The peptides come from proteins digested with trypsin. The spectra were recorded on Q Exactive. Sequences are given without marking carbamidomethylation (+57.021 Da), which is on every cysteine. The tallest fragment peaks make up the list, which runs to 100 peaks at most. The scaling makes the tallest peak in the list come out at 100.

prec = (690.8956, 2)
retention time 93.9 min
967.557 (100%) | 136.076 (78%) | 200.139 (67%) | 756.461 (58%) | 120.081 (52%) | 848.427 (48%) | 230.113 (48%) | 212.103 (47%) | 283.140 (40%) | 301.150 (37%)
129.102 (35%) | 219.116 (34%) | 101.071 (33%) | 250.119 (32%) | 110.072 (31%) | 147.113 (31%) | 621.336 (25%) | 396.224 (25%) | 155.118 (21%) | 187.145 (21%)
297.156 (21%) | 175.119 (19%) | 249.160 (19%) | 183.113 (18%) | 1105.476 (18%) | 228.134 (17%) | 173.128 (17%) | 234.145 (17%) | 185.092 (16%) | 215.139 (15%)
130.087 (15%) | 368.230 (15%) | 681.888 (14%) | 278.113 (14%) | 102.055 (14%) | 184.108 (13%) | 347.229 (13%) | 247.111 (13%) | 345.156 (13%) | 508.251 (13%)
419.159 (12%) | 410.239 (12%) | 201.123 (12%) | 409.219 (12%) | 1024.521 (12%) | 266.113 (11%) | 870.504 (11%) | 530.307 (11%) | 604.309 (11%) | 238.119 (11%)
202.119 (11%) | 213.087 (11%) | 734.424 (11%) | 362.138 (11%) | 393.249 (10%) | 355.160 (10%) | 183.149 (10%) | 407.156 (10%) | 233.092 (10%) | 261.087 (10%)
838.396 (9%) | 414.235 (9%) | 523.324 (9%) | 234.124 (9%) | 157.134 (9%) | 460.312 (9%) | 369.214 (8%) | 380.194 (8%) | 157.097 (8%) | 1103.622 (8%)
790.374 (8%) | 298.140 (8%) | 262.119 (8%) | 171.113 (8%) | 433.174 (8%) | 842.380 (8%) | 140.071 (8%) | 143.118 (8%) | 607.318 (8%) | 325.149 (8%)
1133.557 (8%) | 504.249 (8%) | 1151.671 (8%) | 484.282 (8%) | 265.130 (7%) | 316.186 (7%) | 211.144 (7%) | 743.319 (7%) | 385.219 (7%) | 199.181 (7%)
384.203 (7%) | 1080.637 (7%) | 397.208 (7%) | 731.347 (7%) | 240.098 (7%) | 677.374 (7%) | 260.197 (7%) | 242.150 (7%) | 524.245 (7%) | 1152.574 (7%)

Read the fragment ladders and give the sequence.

Neutral mass 1379.777 Da (precursor m/z 690.8956, 2+).

Take water plus a proton (19.018) as the start and read the y series from the C-terminus:
y1 147.113: +128.095 = K
y2 234.145: +87.032 = S
y3 347.229: +113.084 = L/I
y4 460.312: +113.083 = L/I
y ion 756.461: +296.149 = an unread stretch
y ion 870.504: +114.043 = N
y ion 967.557: +97.053 = P
y ion 1080.637: +113.080 = L/I
y ion 1151.671: +71.034 = A
From the end of the y ladder to the whole peptide (MH+): 229.11 = a gap (could be Q + T, in either order)

b-ion series, N-terminus onward, starting at 1.007 (a proton):
b2 230.113: +229.106 = a gap (could be Q + T, in either order)
b3 301.150: +71.037 = A
b4 414.235: +113.085 = L/I

So far the sequence reads {229.106}ALPN{296.149}LLSK, with masses in place of the unread parts. Each L may be isoleucine.

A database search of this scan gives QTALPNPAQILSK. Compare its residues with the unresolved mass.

229.106 Da is QT, whose residues add up to 229.106.
296.149 Da is PAQ, whose residues add up to 296.148.
The whole peptide comes to 1379.777 Da, against 1379.777 measured.

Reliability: secure
Ions assigned:
| m/z | ion |
|---|---|
| 101.071 | a1 |
| 129.102 | y1-H2O |
| 130.087 | y1-NH3 |
| 147.113 | y1 |
| 202.119 | a2 |
| 212.103 | b2-H2O |
| 213.087 | b2-NH3 |
| 230.113 | b2 |
| 234.145 | y2 |
| 283.140 | b3-H2O |
| 297.156 | internal-PAQ |
| 301.150 | b3 |
| 347.229 | y3 |
| 380.194 | internal-PNPA |
| 396.224 | b4-H2O |
| 397.208 | b4-NH3 |
| 410.239 | internal-PAQI |
| 414.235 | b4 |
| 460.312 | y4 |
| 484.282 | y9 2+ |
| 508.251 | internal-PNPAQ |
| 523.324 | internal-PAQIL |
| 607.318 | b6-H2O |
| 621.336 | internal-PNPAQI |
| 681.888 | prec-H2O 2+ |
| 756.461 | y7 |
| 870.504 | y8 |
| 967.557 | y9 |
| 1080.637 | y10 |
| 1151.671 | y11 |